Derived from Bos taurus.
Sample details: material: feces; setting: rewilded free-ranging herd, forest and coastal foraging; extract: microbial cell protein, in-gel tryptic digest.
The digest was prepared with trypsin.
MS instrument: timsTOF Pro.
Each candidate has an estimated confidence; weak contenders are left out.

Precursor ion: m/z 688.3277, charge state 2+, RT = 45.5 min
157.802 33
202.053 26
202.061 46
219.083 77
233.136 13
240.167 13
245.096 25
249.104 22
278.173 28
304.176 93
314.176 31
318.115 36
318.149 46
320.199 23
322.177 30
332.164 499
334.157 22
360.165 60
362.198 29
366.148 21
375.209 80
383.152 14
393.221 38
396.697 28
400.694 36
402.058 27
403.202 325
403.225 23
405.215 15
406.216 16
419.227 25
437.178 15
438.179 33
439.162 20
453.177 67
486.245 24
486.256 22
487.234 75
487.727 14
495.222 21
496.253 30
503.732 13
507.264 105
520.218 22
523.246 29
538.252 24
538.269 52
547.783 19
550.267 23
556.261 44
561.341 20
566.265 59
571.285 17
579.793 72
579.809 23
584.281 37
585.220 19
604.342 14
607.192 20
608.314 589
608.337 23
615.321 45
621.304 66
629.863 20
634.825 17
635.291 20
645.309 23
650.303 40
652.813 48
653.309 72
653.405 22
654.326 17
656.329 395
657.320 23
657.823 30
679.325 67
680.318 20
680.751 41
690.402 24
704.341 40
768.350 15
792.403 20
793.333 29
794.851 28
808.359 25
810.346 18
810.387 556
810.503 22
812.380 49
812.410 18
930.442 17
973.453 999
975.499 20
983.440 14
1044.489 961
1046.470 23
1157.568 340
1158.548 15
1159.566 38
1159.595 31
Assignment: AM(ox)IAYW(ox)TNFAR (90%)
Theoretical neutral mass: 1374.6391 Da; Explained intensity: 72%; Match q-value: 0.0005; Protein's organism: Bos taurus; Measured neutral mass: 1374.641 Da; Order taken from the database: F9-R11
What each peak is:
393.22	y3
507.26	y4
608.31	y5
810.39	y6
973.45	y7
487.23	y7^2+
1044.49	y8
1157.57	y9
652.81	y10^2+
219.08	b2
332.16	b3
403.20	b4
566.27	b5
768.35	b6
983.44	b8
396.70	y6-H2O^2+
704.34	b6-CH4SO
375.21	a4
538.27	a5
656.33	p-CH4SO^2+
679.33	p-H2O^2+
366.15	int(YW(ox))
550.27	int(IAYW(ox))
653.31	y10^2+ 13C